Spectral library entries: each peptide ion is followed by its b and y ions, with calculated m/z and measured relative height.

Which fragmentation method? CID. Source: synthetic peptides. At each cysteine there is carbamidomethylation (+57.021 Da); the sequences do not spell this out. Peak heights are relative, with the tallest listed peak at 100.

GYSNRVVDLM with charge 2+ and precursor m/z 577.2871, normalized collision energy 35
221.09|2.4 <b2>,
263.14|11.3 <y2>,
308.12|1.1 <b3>,
339.17|0.2 <b6^2+>,
378.17|13.7 <y3>,
388.71|0.6 <b7^2+>,
423.73|0.1 <y7^2+>,
446.22|6.8 <b8^2+>,
467.24|5.1 <y8^2+>,
477.24|8.4 <y4>,
502.76|100.0 <b9^2+>,
548.78|13.7 <y9^2+>,
677.34|15.7 <b6>,
732.41|1.5 <y6>,
776.40|56.2 <b7>,
846.45|1.9 <y7>,
891.43|23.8 <b8>,
933.48|7.7 <y8>,
1004.52|28.7 <b9>,
1096.55|0.1 <y9>

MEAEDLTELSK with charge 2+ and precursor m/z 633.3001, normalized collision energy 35
234.14|3.9 <y2>,
261.09|23.0 <b2>,
289.16|0.1 <y5^2+>,
332.13|9.7 <b3>,
347.23|4.5 <y3>,
403.22|0.2 <y7^2+>,
461.17|7.4 <b4>,
467.74|0.4 <y8^2+>,
476.27|8.5 <y4>,
503.26|1.9 <y9^2+>,
567.78|1.8 <y10^2+>,
576.20|6.5 <b5>,
577.32|19.2 <y5>,
689.28|5.7 <b6>,
690.40|12.9 <y6>,
790.33|3.5 <b7>,
805.43|27.1 <y7>,
919.37|3.0 <b8>,
934.47|21.8 <y8>,
1005.51|100.0 <y9>,
1032.46|4.7 <b9>,
1119.49|2.7 <b10>,
1134.55|12.4 <y10>

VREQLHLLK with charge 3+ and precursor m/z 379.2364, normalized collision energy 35
128.59|0.3 <b2^2+>,
147.11|13.1 <y1>,
187.14|0.8 <y3^2+>,
193.11|0.2 <b3^2+>,
255.67|18.8 <y4^2+>,
256.18|18.8 <b2>,
257.14|3.6 <b4^2+>,
260.20|7.2 <y2>,
312.22|3.1 <y5^2+>,
373.28|59.3 <y3>,
382.21|27.6 <b6^2+>,
385.22|3.4 <b3>,
438.76|100.0 <b7^2+>,
440.77|2.2 <y7^2+>,
495.30|39.7 <b8^2+>,
510.34|23.4 <y4>,
513.28|23.1 <b4>,
518.82|4.0 <y8^2+>,
623.42|2.8 <y5>,
626.36|25.7 <b5>,
751.48|0.2 <y6>,
763.42|6.2 <b6>,
876.51|1.1 <b7>,
880.53|0.1 <y7>

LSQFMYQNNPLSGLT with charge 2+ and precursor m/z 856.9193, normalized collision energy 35
290.17|1.6 <y3>,
329.18|4.5 <b3>,
377.20|7.9 <y4>,
476.25|18.8 <b4>,
490.29|1.2 <y5>,
587.34|37.8 <y6>,
607.29|56.4 <b5>,
701.38|28.7 <y7>,
770.35|100.0 <b6>,
815.43|31.0 <y8>,
898.41|32.3 <b7>,
943.48|97.0 <y9>,
1012.46|34.1 <b8>,
1106.55|87.9 <y10>,
1126.50|40.7 <b9>,
1223.55|2.9 <b10>,
1237.59|20.6 <y11>,
1336.64|21.2 <b11>,
1384.66|8.9 <y12>,
1423.67|20.1 <b12>,
1480.69|21.2 <b13>,
1593.77|0.5 <b14>,
1599.75|0.1 <y14>

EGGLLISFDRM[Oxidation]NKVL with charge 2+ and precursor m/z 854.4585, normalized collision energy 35
244.09|0.4 <b3>,
357.18|3.9 <b4>,
359.27|1.3 <y3>,
446.24|0.1 <y7^2+>,
470.26|11.7 <b5>,
473.31|0.8 <y4>,
544.79|0.2 <b10^2+>,
563.29|2.1 <y9^2+>,
583.34|9.4 <b6>,
618.31|0.8 <b11^2+>,
619.83|4.3 <y10^2+>,
620.34|4.3 <y5>,
670.38|3.5 <b7>,
675.33|2.5 <b12^2+>,
676.37|4.2 <y11^2+>,
732.92|1.6 <y12^2+>,
739.38|22.6 <b13^2+>,
761.43|4.8 <y13^2+>,
776.44|28.7 <y6>,
788.91|100.0 <b14^2+>,
789.94|56.1 <y14^2+>,
817.45|1.6 <b8>,
891.47|6.4 <y7>,
932.47|10.5 <b9>,
1038.54|10.1 <y8>,
1088.57|4.9 <b10>,
1125.57|46.2 <y9>,
1235.61|3.6 <b11>,
1238.66|18.0 <y10>,
1349.65|6.3 <b12>,
1351.74|4.6 <y11>,
1477.75|1.5 <b13>,
1521.85|0.1 <y13>,
1578.87|0.1 <y14>

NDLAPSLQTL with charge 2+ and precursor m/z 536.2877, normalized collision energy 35
230.08|16.5 <b2>,
233.15|1.5 <y2>,
343.16|51.2 <b3>,
361.21|3.0 <y3>,
414.20|100.0 <b4>,
474.29|3.4 <y4>,
511.25|8.9 <b5>,
561.32|3.2 <y5>,
598.28|2.5 <b6>,
658.38|50.6 <y6>,
711.37|46.2 <b7>,
729.41|16.6 <y7>,
839.43|1.5 <b8>,
842.50|8.8 <y8>,
940.47|2.3 <b9>,
957.53|0.9 <y9>

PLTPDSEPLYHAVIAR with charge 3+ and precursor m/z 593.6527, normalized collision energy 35
175.12|0.5 <y1>,
180.12|0.1 <y3^2+>,
211.14|11.7 <b2>,
246.16|1.5 <y2>,
265.18|0.8 <y5^2+>,
312.19|22.3 <b3>,
333.71|7.0 <y6^2+>,
359.24|3.4 <y3>,
409.24|0.9 <b4>,
415.24|4.7 <y7^2+>,
458.31|7.1 <y4>,
520.31|28.8 <y9^2+>,
529.35|12.4 <y5>,
584.83|16.5 <y10^2+>,
611.30|1.0 <b6>,
625.81|2.8 <b11^2+>,
628.34|21.1 <y11^2+>,
661.32|2.8 <b12^2+>,
666.40|8.9 <y6>,
685.86|13.0 <y12^2+>,
710.86|2.1 <b13^2+>,
734.38|100.0 <y13^2+>,
740.35|6.0 <b7>,
767.40|6.5 <b14^2+>,
784.91|66.2 <y14^2+>,
802.92|2.4 <b15^2+>,
829.47|3.9 <y7>,
841.45|10.2 <y15^2+>,
942.55|1.5 <y8>,
950.48|2.4 <b9>,
1039.60|9.8 <y9>,
1113.55|1.3 <b10>,
1168.65|0.4 <y10>,
1255.68|0.5 <y11>,
1370.71|0.1 <y12>,
1467.76|0.1 <y13>

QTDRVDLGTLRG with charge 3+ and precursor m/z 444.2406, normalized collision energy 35
173.12|0.6 <y3^2+>,
223.64|4.3 <y4^2+>,
230.11|3.5 <b2>,
232.14|3.1 <y2>,
251.12|1.1 <b4^2+>,
252.15|6.8 <y5^2+>,
300.66|6.0 <b5^2+>,
308.69|11.5 <y6^2+>,
345.14|25.0 <b3>,
345.22|25.0 <y3>,
358.17|9.6 <b6^2+>,
366.21|2.5 <y7^2+>,
414.71|11.4 <b7^2+>,
415.74|4.8 <y8^2+>,
443.22|0.1 <b8^2+>,
446.27|3.1 <y4>,
493.75|9.0 <b9^2+>,
493.79|9.0 <y9^2+>,
501.24|0.5 <b4>,
503.29|100.0 <y5>,
550.29|1.5 <b10^2+>,
551.30|28.5 <y10^2+>,
600.31|2.6 <b5>,
601.83|13.6 <y11^2+>,
616.38|51.9 <y6>,
628.34|1.1 <b11^2+>,
715.34|4.2 <b6>,
731.40|4.7 <y7>,
828.42|1.0 <b7>,
830.47|0.9 <y8>,
885.44|0.2 <b8>

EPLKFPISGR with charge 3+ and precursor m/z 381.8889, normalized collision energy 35
160.09|1.8 <y3^2+>,
175.12|21.7 <y1>,
227.10|14.9 <b2>,
232.14|9.3 <y2>,
265.16|19.5 <y5^2+>,
308.18|3.6 <b5^2+>,
319.17|90.9 <y3>,
338.69|100.0 <y6^2+>,
340.19|22.8 <b3>,
356.71|2.9 <b6^2+>,
402.74|24.2 <y7^2+>,
413.25|1.3 <b7^2+>,
432.26|24.8 <y4>,
456.76|7.0 <b8^2+>,
459.28|13.8 <y8^2+>,
468.28|8.2 <b4>,
485.27|2.2 <b9^2+>,
507.81|6.3 <y9^2+>,
529.31|7.0 <y5>,
615.35|11.0 <b5>,
676.38|0.4 <y6>,
712.40|0.5 <b6>

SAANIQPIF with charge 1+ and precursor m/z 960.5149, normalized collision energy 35
279.17|3.0 <y2>,
344.16|6.9 <b4>,
376.22|18.6 <y3>,
457.24|41.2 <b5>,
504.28|46.7 <y4>,
585.30|100.0 <b6>,
617.37|3.3 <y5>,
682.35|7.0 <b7>,
731.41|5.8 <y6>,
795.44|72.0 <b8>,
802.45|11.8 <y7>,
873.48|0.3 <y8>

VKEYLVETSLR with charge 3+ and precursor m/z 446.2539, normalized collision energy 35
175.12|10.1 <y1>,
188.12|0.5 <y3^2+>,
228.17|6.1 <b2>,
238.65|7.7 <y4^2+>,
260.64|0.2 <b4^2+>,
288.20|8.7 <y2>,
303.17|24.3 <y5^2+>,
317.18|9.4 <b5^2+>,
352.70|100.0 <y6^2+>,
357.21|1.5 <b3>,
366.72|87.3 <b6^2+>,
375.24|24.4 <y3>,
409.24|2.4 <y7^2+>,
431.24|54.4 <b7^2+>,
476.28|64.4 <y4>,
481.76|20.9 <b8^2+>,
490.77|1.2 <y8^2+>,
520.28|3.0 <b4>,
525.28|2.5 <b9^2+>,
555.30|3.8 <y9^2+>,
581.82|2.0 <b10^2+>,
605.33|79.2 <y5>,
619.34|8.5 <y10^2+>,
633.36|48.9 <b5>,
704.39|5.5 <y6>,
732.43|32.9 <b6>,
817.48|0.5 <y7>,
861.47|5.5 <b7>,
1049.55|0.1 <b9>

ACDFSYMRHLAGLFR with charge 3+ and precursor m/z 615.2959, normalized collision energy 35
175.12|0.2 <y1>,
218.14|0.1 <y3^2+>,
232.08|3.3 <b2>,
282.17|0.2 <y5^2+>,
322.19|0.6 <y2>,
338.71|0.4 <y6^2+>,
347.10|5.5 <b3>,
407.24|1.3 <y7^2+>,
435.27|0.8 <y3>,
485.29|4.2 <y8^2+>,
492.29|6.8 <y4>,
494.17|1.2 <b4>,
516.21|0.7 <b8^2+>,
550.81|8.8 <y9^2+>,
563.33|20.2 <y5>,
581.20|1.5 <b5>,
584.74|12.4 <b9^2+>,
632.34|12.0 <y10^2+>,
641.28|16.3 <b10^2+>,
675.86|28.1 <y11^2+>,
676.41|28.1 <y6>,
676.80|13.4 <b11^2+>,
705.31|1.7 <b12^2+>,
744.27|0.9 <b6>,
749.39|36.5 <y12^2+>,
761.85|1.2 <b13^2+>,
806.91|100.0 <y13^2+>,
813.47|1.9 <y7>,
835.38|1.6 <b14^2+>,
875.31|0.6 <b7>,
886.92|5.4 <y14^2+>,
969.57|0.7 <y8>,
1031.41|1.1 <b8>,
1100.61|0.3 <y9>,
1168.47|1.1 <b9>,
1409.61|0.1 <b12>

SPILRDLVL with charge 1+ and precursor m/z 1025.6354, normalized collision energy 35
298.18|3.1 <b3>,
411.26|8.0 <b4>,
459.28|0.3 <y4>,
567.36|28.9 <b5>,
615.38|8.2 <y5>,
682.39|60.4 <b6>,
728.47|15.0 <y6>,
795.47|26.9 <b7>,
841.55|21.7 <y7>,
894.54|100.0 <b8>,
938.60|5.5 <y8>

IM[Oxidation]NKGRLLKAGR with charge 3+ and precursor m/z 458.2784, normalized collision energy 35
175.12|9.4 <y1>,
216.14|1.2 <y4^2+>,
232.14|0.8 <y2>,
252.14|3.8 <b4^2+>,
261.13|9.1 <b2>,
303.18|10.3 <y3>,
329.22|6.7 <y6^2+>,
358.70|11.0 <b6^2+>,
375.17|11.0 <b3>,
407.27|5.6 <y7^2+>,
415.24|18.1 <b7^2+>,
431.27|57.5 <y4>,
435.79|55.3 <y8^2+>,
471.78|8.3 <b8^2+>,
499.83|30.8 <y9^2+>,
503.26|3.6 <b4>,
535.83|10.4 <b9^2+>,
544.36|8.3 <y5>,
556.85|100.0 <y10^2+>,
560.29|1.4 <b5>,
571.35|3.5 <b10^2+>,
630.37|46.1 <y11^2+>,
657.44|5.7 <y6>,
716.39|19.0 <b6>,
813.54|0.8 <y7>,
829.47|4.2 <b7>,
942.56|1.2 <b8>